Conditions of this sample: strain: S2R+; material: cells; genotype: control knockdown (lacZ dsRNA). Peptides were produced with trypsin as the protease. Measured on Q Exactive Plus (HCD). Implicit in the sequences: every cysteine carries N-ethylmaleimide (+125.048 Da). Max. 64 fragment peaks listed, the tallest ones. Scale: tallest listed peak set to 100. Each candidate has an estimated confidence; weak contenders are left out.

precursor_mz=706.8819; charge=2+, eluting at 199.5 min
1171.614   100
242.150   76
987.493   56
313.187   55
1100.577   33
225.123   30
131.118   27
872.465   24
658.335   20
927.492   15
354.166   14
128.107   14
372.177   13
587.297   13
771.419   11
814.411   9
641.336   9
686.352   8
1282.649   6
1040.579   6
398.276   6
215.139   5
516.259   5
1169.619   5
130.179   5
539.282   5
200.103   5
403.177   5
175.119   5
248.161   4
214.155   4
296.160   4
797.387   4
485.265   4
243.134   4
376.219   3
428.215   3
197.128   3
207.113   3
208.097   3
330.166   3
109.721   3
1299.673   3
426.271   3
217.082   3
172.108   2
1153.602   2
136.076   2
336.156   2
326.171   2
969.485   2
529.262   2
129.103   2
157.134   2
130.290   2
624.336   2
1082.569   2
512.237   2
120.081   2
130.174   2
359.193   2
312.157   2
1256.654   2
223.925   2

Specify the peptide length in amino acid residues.
The peptide has 12 residues.

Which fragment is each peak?
175.12 y1; 403.18 y2; 516.26 y3; 587.30 y4; 658.34 y5; 771.42 y6; 872.47 y7; 987.49 y8; 1100.58 y9; 1171.61 y10; 1299.67 y11; 242.15 b2; 313.19 b3; 426.27 b4; 969.49 y8-18; 1082.57 y9-18; 1153.60 y10-18; 1282.65 y11-17; 641.34 y11-18^2; 225.12 b2-17; 296.16 b3-17; 624.34 b6-18; 214.16 a2; 398.28 a4; 172.11 int QA-28; 197.13 int TL-18; 200.10 int QA; 215.14 int TL; 217.08 int DT; 312.16 int IDT-18; 330.17 int IDT; 428.22 int QAID

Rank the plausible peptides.
1. IQAIDTLAALCR 0.99

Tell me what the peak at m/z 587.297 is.
Ion y4 is the peak at m/z 587.297: the last 4 residues (ALCR), charge 1+.